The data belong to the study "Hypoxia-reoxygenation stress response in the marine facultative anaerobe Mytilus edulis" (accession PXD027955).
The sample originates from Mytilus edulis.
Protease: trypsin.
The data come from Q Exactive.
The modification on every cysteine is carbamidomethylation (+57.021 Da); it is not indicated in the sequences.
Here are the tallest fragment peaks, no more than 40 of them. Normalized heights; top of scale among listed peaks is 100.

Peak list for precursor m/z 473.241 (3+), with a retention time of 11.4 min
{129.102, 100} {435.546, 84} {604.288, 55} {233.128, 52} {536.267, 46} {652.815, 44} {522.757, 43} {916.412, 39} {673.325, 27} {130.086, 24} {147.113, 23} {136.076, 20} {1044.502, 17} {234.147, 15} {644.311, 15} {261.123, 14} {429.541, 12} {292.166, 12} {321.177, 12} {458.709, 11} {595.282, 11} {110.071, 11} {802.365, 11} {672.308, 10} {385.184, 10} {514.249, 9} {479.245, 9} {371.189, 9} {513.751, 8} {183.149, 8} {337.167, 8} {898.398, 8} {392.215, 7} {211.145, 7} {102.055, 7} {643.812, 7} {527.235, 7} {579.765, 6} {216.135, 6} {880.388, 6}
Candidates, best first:
#1 IPYKNEHGSASSK (confidence 99%)
Explained intensity: 91%
Cleavages seen: 12 of 12
Organism: Mytilus edulis
Fragment assignments: 102.055 -> immonium E, 110.071 -> immonium H, 129.102 -> y1-H2O, 130.086 -> y1-NH3, 136.076 -> immonium Y, 147.113 -> y1, 183.149 -> a2, 211.145 -> b2, 216.135 -> y2-H2O, 233.128 -> PY-CO internal, 234.147 -> y2, 261.123 -> PY internal, 292.166 -> YK internal, 321.177 -> y3, 337.167 -> y7++, 392.215 -> y4, 435.546 -> y12+++, 458.709 -> y9++, 479.245 -> y5, 513.751 -> b9++, 514.249 -> b9++ M+1, 522.757 -> y10++, 536.267 -> y6, 595.282 -> y11-H2O++, 604.288 -> y11++, 643.812 -> y12-H2O++, 652.815 -> y12++, 673.325 -> y7, 802.365 -> y8, 898.398 -> y9-H2O, 916.412 -> y9, 1044.502 -> y10